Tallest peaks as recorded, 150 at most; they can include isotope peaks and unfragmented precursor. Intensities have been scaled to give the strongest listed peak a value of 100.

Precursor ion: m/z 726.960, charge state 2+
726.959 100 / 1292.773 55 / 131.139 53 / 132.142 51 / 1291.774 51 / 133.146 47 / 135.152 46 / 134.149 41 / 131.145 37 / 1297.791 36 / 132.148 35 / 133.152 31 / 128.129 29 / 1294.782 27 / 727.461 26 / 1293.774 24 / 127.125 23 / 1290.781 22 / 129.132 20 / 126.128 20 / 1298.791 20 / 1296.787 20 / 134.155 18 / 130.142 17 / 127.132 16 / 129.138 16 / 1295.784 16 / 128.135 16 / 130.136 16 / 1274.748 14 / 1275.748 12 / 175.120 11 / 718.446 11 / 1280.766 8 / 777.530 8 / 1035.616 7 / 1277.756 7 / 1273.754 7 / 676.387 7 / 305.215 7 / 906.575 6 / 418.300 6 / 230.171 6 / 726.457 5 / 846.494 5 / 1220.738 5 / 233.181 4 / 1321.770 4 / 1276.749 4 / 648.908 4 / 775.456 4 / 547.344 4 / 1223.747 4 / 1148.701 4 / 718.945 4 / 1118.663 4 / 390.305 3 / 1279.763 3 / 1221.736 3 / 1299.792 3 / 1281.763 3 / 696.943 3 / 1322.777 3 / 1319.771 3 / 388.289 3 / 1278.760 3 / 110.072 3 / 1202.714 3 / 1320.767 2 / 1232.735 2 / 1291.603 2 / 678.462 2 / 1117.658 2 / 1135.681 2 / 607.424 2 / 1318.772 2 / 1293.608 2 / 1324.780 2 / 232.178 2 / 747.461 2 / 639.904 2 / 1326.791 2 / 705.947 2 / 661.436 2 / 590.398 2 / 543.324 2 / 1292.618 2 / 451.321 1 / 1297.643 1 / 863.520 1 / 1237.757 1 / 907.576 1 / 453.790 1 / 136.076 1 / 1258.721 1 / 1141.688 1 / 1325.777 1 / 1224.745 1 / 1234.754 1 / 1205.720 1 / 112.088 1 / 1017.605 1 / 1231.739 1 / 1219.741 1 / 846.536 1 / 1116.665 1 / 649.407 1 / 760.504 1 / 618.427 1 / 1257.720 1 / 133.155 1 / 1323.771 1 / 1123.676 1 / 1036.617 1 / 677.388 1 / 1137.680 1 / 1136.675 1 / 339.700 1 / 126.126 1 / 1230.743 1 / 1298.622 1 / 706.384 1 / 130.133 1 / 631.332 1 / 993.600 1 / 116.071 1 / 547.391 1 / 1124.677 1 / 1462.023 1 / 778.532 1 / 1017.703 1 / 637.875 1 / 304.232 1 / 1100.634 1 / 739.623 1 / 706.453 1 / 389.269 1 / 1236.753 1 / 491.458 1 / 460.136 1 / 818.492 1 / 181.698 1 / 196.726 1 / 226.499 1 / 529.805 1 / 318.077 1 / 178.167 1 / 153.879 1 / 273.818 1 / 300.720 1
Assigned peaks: 726.959 precursor²⁺, 131.139 tag reporter, 132.142 tag reporter, 133.146 tag reporter, 135.152 tag reporter, 134.149 tag reporter, 131.145 tag reporter, 132.148 tag reporter, 133.152 tag reporter, 128.129 tag reporter, 727.461 precursor²⁺+i, 127.125 tag reporter, 129.132 tag reporter, 126.128 tag reporter, 134.155 tag reporter, 130.142 tag reporter, 127.132 tag reporter, 129.138 tag reporter, 128.135 tag reporter, 130.136 tag reporter, 175.120 y1, 718.446 precursor-NH3²⁺, 777.530 y4, 1035.616 y6, 676.387 b3, 305.215 cleaved tag, 906.575 y5, 418.300 b1, 846.494 b5, 775.456 b4, 547.344 b2, 718.945 precursor-NH3²⁺+i, 390.305 a1, 678.462 y3, 607.424 y2, 747.461 a4, 639.904 b6²⁺, 661.436 y3-NH3, 590.398 y2-NH3, 907.576 y5+i, 453.790 y5²⁺, 112.088 imm R-NH3, 1017.605 y6-H2O, 760.504 y4-NH3, 133.155 tag reporter, 1036.617 y6+i, 677.388 b3+i, 126.126 tag reporter, 130.133 tag reporter, 778.532 y4+i, 389.269 y4²⁺
Likeliest peptide: (tmtpro)-LEEVAK(tmtpro)R
ID confidence: very high, 99%
Theoretical neutral mass: 1451.8957 Da; Bond coverage: 6 of 6; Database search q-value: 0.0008; Species: Mus musculus; Order not fixed by the main ion series: none

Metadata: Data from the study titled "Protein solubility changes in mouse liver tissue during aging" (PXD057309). The biological material was derived from Mus musculus. Sample details: run type: fraction series; material: liver; fraction: 40. Enzyme used for proteolysis: trypsin. Spectra from Orbitrap Exploris 480, fragmentation method HCD.